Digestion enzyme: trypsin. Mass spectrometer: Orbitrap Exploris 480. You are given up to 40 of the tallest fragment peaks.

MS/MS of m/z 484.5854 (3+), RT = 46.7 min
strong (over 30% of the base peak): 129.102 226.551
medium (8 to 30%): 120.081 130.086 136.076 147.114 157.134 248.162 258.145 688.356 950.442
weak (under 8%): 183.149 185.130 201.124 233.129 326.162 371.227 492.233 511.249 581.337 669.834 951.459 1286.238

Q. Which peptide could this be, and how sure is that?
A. LPYKFDPVDETK
P(correct): 99%

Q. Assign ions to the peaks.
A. 120.081: imm(F), 129.102: y1-18, 130.086: y1-17, 136.076: imm(Y), 147.114: y1, 183.149: a2, 248.162: y2, 492.233: y4, 669.834: y11^2, 688.356: y6, 950.442: y8